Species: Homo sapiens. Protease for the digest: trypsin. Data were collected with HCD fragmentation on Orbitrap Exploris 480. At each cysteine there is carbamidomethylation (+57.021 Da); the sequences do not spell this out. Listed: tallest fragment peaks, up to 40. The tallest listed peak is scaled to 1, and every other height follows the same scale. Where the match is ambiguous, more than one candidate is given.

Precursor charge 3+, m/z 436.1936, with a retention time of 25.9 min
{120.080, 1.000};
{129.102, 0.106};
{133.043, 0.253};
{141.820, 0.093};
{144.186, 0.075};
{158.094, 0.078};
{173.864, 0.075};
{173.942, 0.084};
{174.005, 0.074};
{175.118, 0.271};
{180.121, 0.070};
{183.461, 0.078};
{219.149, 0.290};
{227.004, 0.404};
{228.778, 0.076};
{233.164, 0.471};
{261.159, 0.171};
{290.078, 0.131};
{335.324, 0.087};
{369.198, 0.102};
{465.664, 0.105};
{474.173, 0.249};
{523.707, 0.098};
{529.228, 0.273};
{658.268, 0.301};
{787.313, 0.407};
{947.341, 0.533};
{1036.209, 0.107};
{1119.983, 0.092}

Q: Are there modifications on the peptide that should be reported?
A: No, there is none to report.

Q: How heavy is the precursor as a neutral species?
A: 1305.559 Da. Working: subtract the proton mass 1.00728 from the m/z, then multiply by 3.

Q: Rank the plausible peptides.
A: LFVCEECGHR
Chance of being right: 99%
Also possible: none close

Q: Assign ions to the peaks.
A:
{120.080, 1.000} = imm. F;
{129.102, 0.106} = unassigned;
{133.043, 0.253} = imm. C(cam);
{141.820, 0.093} = unassigned;
{144.186, 0.075} = unassigned;
{158.094, 0.078} = y1-NH3;
{173.864, 0.075} = unassigned;
{173.942, 0.084} = unassigned;
{174.005, 0.074} = unassigned;
{175.118, 0.271} = y1;
{180.121, 0.070} = unassigned;
{183.461, 0.078} = unassigned;
{219.149, 0.290} = unassigned;
{227.004, 0.404} = unassigned;
{228.778, 0.076} = unassigned;
{233.164, 0.471} = a2;
{261.159, 0.171} = b2;
{290.078, 0.131} = internal-CE;
{335.324, 0.087} = unassigned;
{369.198, 0.102} = y3;
{465.664, 0.105} = y7-NH3^2;
{474.173, 0.249} = y7^2;
{523.707, 0.098} = y8^2;
{529.228, 0.273} = y4;
{658.268, 0.301} = y5;
{787.313, 0.407} = y6;
{947.341, 0.533} = y7;
{1036.209, 0.107} = unassigned;
{1119.983, 0.092} = unassigned

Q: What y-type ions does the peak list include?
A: y1, y3, y4, y5, y6, y7 and y8.

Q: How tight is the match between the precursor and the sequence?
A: m/z calculated: 436.1938. Resulting error: -0.3 ppm.

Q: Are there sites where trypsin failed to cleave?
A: None were missed.